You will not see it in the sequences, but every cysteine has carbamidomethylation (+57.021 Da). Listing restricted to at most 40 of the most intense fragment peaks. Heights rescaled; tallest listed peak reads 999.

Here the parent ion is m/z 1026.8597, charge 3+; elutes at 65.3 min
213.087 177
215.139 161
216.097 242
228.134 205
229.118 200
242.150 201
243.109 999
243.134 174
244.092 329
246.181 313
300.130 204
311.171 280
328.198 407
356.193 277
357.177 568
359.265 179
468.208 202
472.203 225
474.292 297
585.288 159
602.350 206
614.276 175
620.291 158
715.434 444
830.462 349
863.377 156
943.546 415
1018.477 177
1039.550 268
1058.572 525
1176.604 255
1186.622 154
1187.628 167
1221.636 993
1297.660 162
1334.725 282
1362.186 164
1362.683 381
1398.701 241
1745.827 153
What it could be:
- GANIEELGVRFPDMSQIYDLDLQDIVK (99%)
Mods: none | Formula: C136H216N34O45S | Explained intensity: 89% | Bond coverage: 18 of 26 | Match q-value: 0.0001 | Observed mass: 3077.557 Da | Residues whose order the peaks leave open: G1-N3, G8-R10, P12-D13, M14-Q16, V26-K27
Labelled peaks:
213.087 177 internal PD
215.139 161 internal IE-CO
216.097 242 internal SQ
228.134 205 internal NI
229.118 200 internal DL
242.150 201 internal QI
243.109 999 b3
243.134 174 internal IE
244.092 329 internal QD
246.181 313 y2
300.130 204 n/a
311.171 280 n/a
328.198 407 a4
356.193 277 b4
357.177 568 internal NIE
359.265 179 y3
468.208 202 b5-NH3
472.203 225 internal DLQD
474.292 297 y4
585.288 159 n/a
602.350 206 y5
614.276 175 b6
620.291 158 n/a
715.434 444 y6
830.462 349 y7
863.377 156 n/a
943.546 415 y8
1018.477 177 n/a
1039.550 268 b10
1058.572 525 y9
1176.604 255 y20 2+
1186.622 154 b11
1187.628 167 b11 isotope
1221.636 993 y10
1297.660 162 y22 2+
1334.725 282 y11
1362.186 164 y23 2+
1362.683 381 y23 2+ isotope
1398.701 241 b13
1745.827 153 n/a

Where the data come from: Sample: Roseburia intestinalis L1-82. Conditions of this sample: strain: L1-82; genome: PRJNA30005; medium: YCFA with 0.5% glucose; time: mid-exponential phase. enzyme=trypsin. The fragmentation method was HCD, and the measurements were made on Q Exactive.